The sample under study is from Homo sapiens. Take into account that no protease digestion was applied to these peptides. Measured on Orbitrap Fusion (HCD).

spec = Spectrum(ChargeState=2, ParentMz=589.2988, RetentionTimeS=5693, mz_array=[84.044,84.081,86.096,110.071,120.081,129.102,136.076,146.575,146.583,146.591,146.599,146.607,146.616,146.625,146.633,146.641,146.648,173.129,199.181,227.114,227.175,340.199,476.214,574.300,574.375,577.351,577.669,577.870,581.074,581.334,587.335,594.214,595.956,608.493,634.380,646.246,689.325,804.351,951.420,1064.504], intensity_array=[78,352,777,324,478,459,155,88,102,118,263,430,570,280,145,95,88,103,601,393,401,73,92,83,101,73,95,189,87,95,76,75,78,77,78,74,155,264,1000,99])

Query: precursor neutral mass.
The value is 1176.583 Da, the product of (m/z − 1.00728) and 2.

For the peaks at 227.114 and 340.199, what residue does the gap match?
Observed difference: 113.085. Matching residue: leucine or isoleucine (L/I). Residue mass: 113.084.

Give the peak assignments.
227.114 y2 | 340.199 y3 | 574.300 y5 | 689.325 y6 | 804.351 y7 | 951.420 y8 | 476.214 y8^2 | 1064.504 y9 | 227.175 b2 | 199.181 a2 | 86.096 immonium L/I | 110.071 immonium H | 120.081 immonium F

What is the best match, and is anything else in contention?
* LLFDDSFLHA 99%

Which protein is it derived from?
Aspartate beta-hydroxylase domain-containing protein 2 (ASPHD2, Q6ICH7), residues 320 to 329.